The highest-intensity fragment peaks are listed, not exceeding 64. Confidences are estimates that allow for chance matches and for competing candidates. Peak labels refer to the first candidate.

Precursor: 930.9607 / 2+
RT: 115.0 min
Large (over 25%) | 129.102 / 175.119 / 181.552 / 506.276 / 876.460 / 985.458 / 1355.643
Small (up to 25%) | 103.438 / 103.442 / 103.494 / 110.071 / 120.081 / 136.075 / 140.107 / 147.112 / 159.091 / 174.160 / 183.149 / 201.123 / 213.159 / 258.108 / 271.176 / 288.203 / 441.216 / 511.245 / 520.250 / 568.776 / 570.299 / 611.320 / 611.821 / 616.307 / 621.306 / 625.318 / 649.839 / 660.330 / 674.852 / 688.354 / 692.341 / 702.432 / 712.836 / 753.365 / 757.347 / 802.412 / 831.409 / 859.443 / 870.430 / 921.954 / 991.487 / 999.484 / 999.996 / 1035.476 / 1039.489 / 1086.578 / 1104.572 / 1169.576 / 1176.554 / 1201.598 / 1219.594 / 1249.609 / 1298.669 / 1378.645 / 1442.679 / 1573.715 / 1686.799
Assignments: y1 at 175.119, b3 at 258.108, y2-NH3 at 271.176, y2 at 288.203, y4 at 506.276, y5 at 621.306, y11 2+ at 688.354, y6 at 692.341, b13-H2O 2+ at 712.836, b7 at 757.347, y13 2+ at 802.412, b8 at 870.430, y7 at 876.460, precursor-H2O 2+ at 921.954, b9 at 985.458, y8 at 991.487, y9 at 1104.572, b10 at 1169.576, y10-H2O at 1201.598, y10 at 1219.594, b12 at 1355.643, b13 at 1442.679, b14 at 1573.715, b15 at 1686.799
Interpretation: AGEVERDLDK(+56.03)ADSMIR (90%)
PTMs: propionylation on K10 | Molecular formula: C76H129N23O29S | Theoretical neutral mass: 1859.9047 Da | Precursor error: +1.1 ppm | Intensity explained: 55% | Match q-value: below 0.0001 | Protein: Plectin (PLEC, Q15149) | Location: 572-587 | Protein's organism: Homo sapiens | Measured neutral mass: 1859.907 Da | Order not fixed by the main ion series: A1-E3, V4-E5

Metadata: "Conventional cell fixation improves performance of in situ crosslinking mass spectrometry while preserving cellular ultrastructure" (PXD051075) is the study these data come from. The study covers Escherichia coli and Homo sapiens. The protein sample was treated with trypsin for digestion. Measured on Orbitrap Eclipse (HCD).